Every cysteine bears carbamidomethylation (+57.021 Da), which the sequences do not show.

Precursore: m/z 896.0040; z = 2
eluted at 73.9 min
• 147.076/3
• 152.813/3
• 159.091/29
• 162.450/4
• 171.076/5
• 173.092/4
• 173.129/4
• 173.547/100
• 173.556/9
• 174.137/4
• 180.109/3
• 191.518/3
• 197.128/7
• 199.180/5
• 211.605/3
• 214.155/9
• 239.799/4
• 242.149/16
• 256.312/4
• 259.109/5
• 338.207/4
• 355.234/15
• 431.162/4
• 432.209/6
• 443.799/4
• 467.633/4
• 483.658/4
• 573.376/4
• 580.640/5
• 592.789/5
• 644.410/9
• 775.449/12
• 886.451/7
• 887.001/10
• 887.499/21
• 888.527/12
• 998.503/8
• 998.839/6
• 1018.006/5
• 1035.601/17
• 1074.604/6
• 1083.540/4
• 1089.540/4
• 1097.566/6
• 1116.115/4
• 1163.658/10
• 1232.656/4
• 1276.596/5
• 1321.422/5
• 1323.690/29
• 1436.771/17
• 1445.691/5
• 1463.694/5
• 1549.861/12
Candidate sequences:
- QLLLCQFLMALSVVR (99%)
Theoretical neutral mass: 1789.9947 Da | Share of listed intensity explained: 41% | From protein: Cap-specific mRNA (nucleoside-2'-O-)-methyltransferase 1 (Cmtr1, Q9DBC3) | Organism: Mus musculus | Measured neutral mass: 1789.993 Da | Order not shown by the fragments: Q1-L2, L11-R15
What each peak is: y11 = 1323.690, prec-NH3++ = 887.499, y12 = 1436.771, y9 = 1035.601, b2 = 242.149, b3 = 355.234, y7 = 775.449, y13 = 1549.861, y8 = 888.527, prec-H2O++ = 887.001, y10 = 1163.658, a2 = 214.155, y6 = 644.410, b7-NH3 = 886.451, y5 = 573.376, b3-NH3 = 338.207

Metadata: The sample derives from Mus musculus. Conditions of this sample: material: macrophage protein extract; treatment: LPS stimulation overnight; dose: 500 ng/ml LPS; extract: immunoprecipitation with biotinylated monoclonal antibody. Enzyme used for proteolysis: trypsin. The instrument in this experiment was Orbitrap Fusion Lumos; ions were fragmented by HCD.